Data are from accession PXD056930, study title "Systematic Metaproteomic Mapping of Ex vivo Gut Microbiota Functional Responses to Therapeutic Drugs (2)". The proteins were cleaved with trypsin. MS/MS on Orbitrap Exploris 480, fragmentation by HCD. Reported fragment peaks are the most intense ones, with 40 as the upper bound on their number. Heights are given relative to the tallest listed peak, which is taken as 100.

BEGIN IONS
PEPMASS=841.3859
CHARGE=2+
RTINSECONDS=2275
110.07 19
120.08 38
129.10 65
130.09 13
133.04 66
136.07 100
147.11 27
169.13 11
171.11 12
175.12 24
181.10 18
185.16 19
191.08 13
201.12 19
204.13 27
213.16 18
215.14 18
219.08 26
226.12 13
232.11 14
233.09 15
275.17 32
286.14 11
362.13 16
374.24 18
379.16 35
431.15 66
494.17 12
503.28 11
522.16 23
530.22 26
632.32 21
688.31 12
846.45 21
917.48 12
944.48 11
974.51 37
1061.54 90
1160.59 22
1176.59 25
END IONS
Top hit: (-17.03)-QSYC(+57.02)VSGATIEEVAGK
ID confidence: confident, 99%
Monoisotopic mass: 1680.7665 Da
Cleavages seen: 12 of 15
Neutral mass: 1680.757 Da
Assignments:
ion	m/z
imm(Y)	136.07
y11	1061.54
imm(C(cam))	133.04
y1-H2O	129.10
y10	974.51
y3	275.17
y2	204.13
y1	147.11
b4	522.16
y8	846.45
y6	632.32
int TI	215.14
y4	374.24
b3	362.13
y1-NH3	130.09
a4	494.17
int VA	171.11
y9	917.48
y5	503.28